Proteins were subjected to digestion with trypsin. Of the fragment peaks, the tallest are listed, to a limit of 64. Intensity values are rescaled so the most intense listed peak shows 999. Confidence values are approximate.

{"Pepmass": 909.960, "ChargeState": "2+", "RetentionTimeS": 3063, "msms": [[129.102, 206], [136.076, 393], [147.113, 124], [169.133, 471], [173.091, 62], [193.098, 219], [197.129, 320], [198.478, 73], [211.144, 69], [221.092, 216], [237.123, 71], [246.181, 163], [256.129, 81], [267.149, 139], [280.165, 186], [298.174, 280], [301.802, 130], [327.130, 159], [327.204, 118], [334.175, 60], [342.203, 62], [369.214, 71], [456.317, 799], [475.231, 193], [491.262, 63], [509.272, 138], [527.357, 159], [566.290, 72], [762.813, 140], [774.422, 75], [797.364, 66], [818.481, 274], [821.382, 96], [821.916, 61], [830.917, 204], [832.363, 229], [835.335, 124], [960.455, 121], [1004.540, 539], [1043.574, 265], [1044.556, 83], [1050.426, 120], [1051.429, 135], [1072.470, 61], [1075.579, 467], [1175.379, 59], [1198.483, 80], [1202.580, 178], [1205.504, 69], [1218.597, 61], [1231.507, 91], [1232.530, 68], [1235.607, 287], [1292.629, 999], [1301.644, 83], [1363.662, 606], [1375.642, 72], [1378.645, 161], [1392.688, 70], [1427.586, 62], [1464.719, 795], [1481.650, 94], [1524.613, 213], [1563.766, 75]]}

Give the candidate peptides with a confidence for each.
GTPVTAGC[Carbamidomethyl]AGESGFAPIVK 99%

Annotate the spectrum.
129.102: y1-18; 147.113: y1; 169.133: internal-PV-28; 173.091: internal-TA; 197.129: internal-PV; 211.144: internal-PI; 246.181: y2; 256.129: b3; 280.165: internal-TPV-18; 298.174: internal-TPV; 369.214: internal-PVTA; 456.317: y4; 509.272: b6-18; 527.357: y5; 566.290: b7-18; 797.364: b9-18; 818.481: y8; 821.916: y17-18^2; 830.917: y17^2; 1004.540: y10; 1075.579: y11; 1235.607: y12; 1292.629: y13; 1363.662: y14; 1464.719: y15; 1563.766: y16

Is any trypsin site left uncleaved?
Missed sites: 0.

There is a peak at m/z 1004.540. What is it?
The ion at m/z 1004.540 is y10, corresponding to the last 10 residues (GESGFAPIVK), charge 1+.

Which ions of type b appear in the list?
b3.